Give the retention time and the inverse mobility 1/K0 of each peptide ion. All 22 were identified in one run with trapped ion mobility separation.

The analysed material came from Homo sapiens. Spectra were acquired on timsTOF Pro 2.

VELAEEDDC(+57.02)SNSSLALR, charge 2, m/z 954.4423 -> 1/K0 1.145, RT 59.9 min
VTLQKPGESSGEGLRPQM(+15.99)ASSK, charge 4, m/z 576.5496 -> 1/K0 0.931, RT 36.7 min
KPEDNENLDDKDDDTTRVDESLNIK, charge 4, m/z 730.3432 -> 1/K0 0.989, RT 50.3 min
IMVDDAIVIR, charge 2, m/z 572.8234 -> 1/K0 0.911, RT 69.7 min
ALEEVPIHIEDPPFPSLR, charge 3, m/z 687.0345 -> 1/K0 0.890, RT 86.3 min
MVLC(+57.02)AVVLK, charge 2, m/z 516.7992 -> 1/K0 0.885, RT 68.1 min
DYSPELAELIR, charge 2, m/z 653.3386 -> 1/K0 0.967, RT 80.0 min
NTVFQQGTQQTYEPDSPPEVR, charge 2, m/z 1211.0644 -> 1/K0 1.253, RT 60.4 min
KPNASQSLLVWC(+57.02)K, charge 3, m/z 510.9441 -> 1/K0 0.849, RT 57.3 min
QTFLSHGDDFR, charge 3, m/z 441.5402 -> 1/K0 0.802, RT 46.9 min
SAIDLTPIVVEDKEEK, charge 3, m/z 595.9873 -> 1/K0 0.950, RT 66.3 min
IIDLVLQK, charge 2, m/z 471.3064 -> 1/K0 0.845, RT 64.3 min
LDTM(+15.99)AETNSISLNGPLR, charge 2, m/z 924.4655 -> 1/K0 1.134, RT 66.5 min
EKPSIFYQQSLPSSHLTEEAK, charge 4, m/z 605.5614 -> 1/K0 0.931, RT 59.6 min
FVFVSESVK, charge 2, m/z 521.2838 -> 1/K0 0.861, RT 60.2 min
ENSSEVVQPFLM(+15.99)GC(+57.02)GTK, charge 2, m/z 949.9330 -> 1/K0 1.140, RT 63.7 min
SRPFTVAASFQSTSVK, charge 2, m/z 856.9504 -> 1/K0 1.113, RT 56.2 min
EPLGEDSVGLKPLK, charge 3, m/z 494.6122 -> 1/K0 0.842, RT 56.8 min
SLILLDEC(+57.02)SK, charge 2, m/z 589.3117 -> 1/K0 0.924, RT 64.2 min
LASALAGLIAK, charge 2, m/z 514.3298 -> 1/K0 0.900, RT 70.3 min
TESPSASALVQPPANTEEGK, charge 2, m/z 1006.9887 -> 1/K0 1.187, RT 54.8 min
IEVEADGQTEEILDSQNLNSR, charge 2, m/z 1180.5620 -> 1/K0 1.251, RT 69.6 min